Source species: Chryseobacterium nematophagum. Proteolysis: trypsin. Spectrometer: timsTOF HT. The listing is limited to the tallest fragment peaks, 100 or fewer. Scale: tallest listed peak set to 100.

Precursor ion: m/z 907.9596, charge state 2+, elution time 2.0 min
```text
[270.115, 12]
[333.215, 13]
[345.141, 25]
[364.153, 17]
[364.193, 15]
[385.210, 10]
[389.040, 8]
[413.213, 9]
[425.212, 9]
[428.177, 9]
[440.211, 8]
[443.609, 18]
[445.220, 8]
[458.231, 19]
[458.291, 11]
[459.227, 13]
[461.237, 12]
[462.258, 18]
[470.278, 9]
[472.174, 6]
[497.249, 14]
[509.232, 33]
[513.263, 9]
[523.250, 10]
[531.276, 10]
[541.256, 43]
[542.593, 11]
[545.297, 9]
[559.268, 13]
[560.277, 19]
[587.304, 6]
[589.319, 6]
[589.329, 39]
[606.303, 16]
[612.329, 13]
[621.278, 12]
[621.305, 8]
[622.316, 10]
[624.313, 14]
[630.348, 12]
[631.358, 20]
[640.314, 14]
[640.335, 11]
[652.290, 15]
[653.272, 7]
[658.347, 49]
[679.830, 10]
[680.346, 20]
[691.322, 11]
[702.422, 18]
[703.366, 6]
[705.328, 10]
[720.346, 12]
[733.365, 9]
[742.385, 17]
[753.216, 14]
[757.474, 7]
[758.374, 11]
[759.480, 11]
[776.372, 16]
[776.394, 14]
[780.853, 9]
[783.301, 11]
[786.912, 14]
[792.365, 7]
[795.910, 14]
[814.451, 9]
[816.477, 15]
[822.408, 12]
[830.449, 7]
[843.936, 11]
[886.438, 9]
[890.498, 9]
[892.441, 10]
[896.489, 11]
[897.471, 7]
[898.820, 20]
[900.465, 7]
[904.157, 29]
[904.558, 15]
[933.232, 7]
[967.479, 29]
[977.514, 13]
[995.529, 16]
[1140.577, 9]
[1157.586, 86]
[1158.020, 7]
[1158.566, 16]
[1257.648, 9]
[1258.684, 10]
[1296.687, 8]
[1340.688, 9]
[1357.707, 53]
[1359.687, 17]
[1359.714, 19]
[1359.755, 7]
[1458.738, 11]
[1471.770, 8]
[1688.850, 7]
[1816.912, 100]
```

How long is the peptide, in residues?
A total of 16 residues.

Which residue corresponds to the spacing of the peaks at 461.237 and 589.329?
It works out to 128.092, which fits lysine (K) (residue mass 128.095).

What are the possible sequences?
AGDTITVYYEIKEGQK [almost certain, 99%]

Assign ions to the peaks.
461.237 is y4; 589.329 is y5; 702.422 is y6; 1157.586 is y9; 1357.707 is y11; 843.936 is y14(2+); 345.141 is b4; 458.231 is b5; 559.268 is b6; 658.347 is b7; 1140.577 is y9-NH3; 1340.688 is y11-NH3; 440.211 is b5-H2O; 541.256 is b6-H2O; 640.335 is b7-H2O; 733.365 is b13-H2O(2+); 531.276 is a6; 630.348 is a7

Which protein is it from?
Large ribosomal subunit protein bL19 (rplS, A0A3M7L7K1), residues 22 to 37.

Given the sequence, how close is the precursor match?
m/z calculated: 907.9622. Resulting error: -2.8 ppm.

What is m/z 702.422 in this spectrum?
The identity of the m/z 702.422 peak is y6: the last 6 residues (IKEGQK), charge 1+.

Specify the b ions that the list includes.
b4, b5, b6 and b7.